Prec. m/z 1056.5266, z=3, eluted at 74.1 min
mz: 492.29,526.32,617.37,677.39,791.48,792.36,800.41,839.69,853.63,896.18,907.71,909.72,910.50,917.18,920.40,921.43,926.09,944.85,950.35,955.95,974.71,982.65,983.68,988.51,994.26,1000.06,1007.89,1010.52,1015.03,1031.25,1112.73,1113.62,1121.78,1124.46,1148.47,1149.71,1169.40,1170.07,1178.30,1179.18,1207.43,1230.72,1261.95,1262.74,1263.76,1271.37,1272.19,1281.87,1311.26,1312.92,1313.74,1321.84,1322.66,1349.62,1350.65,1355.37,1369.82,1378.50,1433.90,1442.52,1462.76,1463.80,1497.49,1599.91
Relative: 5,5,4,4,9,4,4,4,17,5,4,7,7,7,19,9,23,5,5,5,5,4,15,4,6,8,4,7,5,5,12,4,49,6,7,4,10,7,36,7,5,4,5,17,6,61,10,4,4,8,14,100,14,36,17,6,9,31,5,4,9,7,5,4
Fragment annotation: 677.39: y(6)+ | 791.48: y(7)+ | 920.40: y(8)+ | 1148.47: y(10)+ | 1262.74: y(11)+ | 1349.62: y(12)+ | 1462.76: y(13)+ | 1599.91: y(14)+ | 800.41: y(14)++ | 926.09: y(16)++ | 983.68: y(17)++ | 1121.78: y(19)++ | 1178.30: y(20)++ | 1271.37: y(21)++ | 1321.84: y(22)++ | 1378.50: y(23)++ | 1000.06: y(25)+++ | 526.32: b(5)+ | 853.63: b(14)++ | 1010.52: b(17)++ | 1124.46: b(19)++ | 1281.87: b(22)++ | 1355.37: b(23)++ | 1497.49: b(26)++ | 1112.73: y(19)-H2O++ | 1169.40: y(20)-H2O++ or y(20)-NH3++ | 792.36: y(7)+ iso1 | 921.43: y(8)+ iso1 | 1263.76: y(11)+ iso1 | 1350.65: y(12)+ iso1 | 1463.80: y(13)+ iso1
Peptide matches:
1. GLNQLTWLYLDHNHISNIDENAFNGIR (99%)
Precursor mass error: -0.1 ppm
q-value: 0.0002
Neutral mass: 3166.558 Da
Order not fixed by the main ion series: G1-L2, N3-Q4, Y9-L10, H12-N13, I18-D19, N24-I26

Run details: Species listed for the study: Mus musculus and Rattus norvegicus. Sample details: material: brain membrane fraction; treatment: affinity purification with anti-NRX1-3; method: Orbitrap Elite, CID top10. Proteins were subjected to digestion with trypsin. Method used for fragmentation: CID. Fragments were measured at unit resolution, so match them within 0.5 m/z.